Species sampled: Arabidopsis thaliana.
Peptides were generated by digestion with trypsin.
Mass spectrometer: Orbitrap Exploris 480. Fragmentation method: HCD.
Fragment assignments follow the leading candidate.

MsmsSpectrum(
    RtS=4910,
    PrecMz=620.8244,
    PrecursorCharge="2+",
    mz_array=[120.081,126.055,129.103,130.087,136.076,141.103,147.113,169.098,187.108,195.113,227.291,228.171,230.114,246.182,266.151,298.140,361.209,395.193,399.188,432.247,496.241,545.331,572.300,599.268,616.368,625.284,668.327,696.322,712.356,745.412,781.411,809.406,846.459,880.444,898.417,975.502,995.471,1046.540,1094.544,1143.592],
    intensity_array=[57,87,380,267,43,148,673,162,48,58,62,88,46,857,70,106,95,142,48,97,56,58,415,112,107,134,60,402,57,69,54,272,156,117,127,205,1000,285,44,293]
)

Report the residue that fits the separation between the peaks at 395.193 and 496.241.
Measured gap 101.048 versus residue mass 101.048: a match to threonine (T).

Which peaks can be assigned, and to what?
147.11 = y1 +K, 246.18 = y2 +V, 361.21 = y3 +D, 432.25 = y4 +A, 545.33 = y5 +I, 616.37 = y6 +A, 745.41 = y7 +E, 846.46 = y8 +T, 975.50 = y9 +E, 1046.54 = y10 +A, 1143.59 = y11 +P, 572.30 = y11^2, 195.11 = b2 +PP, 266.15 = b3 +A, 395.19 = b4 +E, 496.24 = b5 +T, 625.28 = b6 +E, 696.32 = b7 +A, 809.41 = b8 +I, 880.44 = b9 +A, 995.47 = b10 +D, 1094.54 = b11 +V, 129.10 = y1-H2O, 130.09 = y1-NH3, 228.17 = y2-H2O, 668.33 = a7, 781.41 = a8, 141.10 = internal PA-CO, 169.10 = internal PA, 298.14 = internal PAE, 399.19 = internal PAET, 599.27 = internal PAETEA

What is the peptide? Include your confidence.
PPAETEAIADVK
Confidence: firm, 99%
Other candidates: none found

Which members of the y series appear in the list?
y1, y2, y3, y4, y5, y6, y7, y8, y9, y10 and y11.